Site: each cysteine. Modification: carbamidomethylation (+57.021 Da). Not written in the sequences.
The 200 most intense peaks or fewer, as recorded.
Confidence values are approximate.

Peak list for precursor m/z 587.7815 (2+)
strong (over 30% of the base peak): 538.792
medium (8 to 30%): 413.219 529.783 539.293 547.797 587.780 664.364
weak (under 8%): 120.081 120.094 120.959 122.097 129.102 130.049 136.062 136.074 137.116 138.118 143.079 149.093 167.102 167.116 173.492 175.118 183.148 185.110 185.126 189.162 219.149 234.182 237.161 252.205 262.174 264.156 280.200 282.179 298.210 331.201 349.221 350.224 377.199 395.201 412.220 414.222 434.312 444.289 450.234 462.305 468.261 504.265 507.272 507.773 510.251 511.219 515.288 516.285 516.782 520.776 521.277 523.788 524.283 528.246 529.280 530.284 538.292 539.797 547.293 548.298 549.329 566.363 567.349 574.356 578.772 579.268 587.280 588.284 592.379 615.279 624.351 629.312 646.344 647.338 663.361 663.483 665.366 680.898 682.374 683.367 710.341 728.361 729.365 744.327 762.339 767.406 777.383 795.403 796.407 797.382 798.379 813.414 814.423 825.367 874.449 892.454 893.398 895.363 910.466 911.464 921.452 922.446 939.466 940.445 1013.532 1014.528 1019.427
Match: R(+10)IS(ph)LSDMPR(+10)
Confidence: 99%
Chemical formula: C32[13C]12H80N7[15N]8O17PS
Calculated mass: 1173.5480 Da
Bonds covered: 7 of 8
Protein match: MYND-type zinc finger-containing chromatin reader ZMYND8 (ZMYND8, Q9ULU4)
Protein positions: 423-431
Protein's organism: Homo sapiens
Order not shown by the fragments: R1-I2
Labelled peaks: 167.12 y1-H2O+, 185.13 y1+, 252.21 a2+, 280.20 b2+, 282.18 y2+, 349.22 b3-H3PO4+, 350.22 b3-H3PO4+ M+1, 413.22 y3+, 414.22 y3+ M+1, 462.31 b4-H3PO4+, 511.22 y4-NH3+, 528.25 y4+, 538.79 parent-H3PO4++, 539.29 parent-H3PO4++ M+1, 539.80 parent-H3PO4++ M+2, 578.77 parent-H2O++, 579.27 parent-H2O++ M+1, 587.78 parent++, 588.28 parent++ M+1, 615.28 y5+, 664.36 b6-H3PO4+, 665.37 b6-H3PO4+ M+1, 728.36 y6+, 729.37 y6+ M+1, 744.33 b6-H2O+, 762.34 b6+, 795.40 b7-H3PO4+, 796.41 b7-H3PO4+ M+1, 797.38 y7-H3PO4+, 798.38 y7-H3PO4+ M+1, 892.45 b8-H3PO4+, 895.36 y7+, 910.47 y8-H3PO4+, 911.46 y8-H3PO4+ M+1

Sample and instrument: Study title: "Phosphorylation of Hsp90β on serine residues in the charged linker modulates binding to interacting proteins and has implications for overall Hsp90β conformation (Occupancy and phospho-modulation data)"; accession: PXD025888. The material is from Homo sapiens. Instrument of acquisition: Orbitrap Fusion.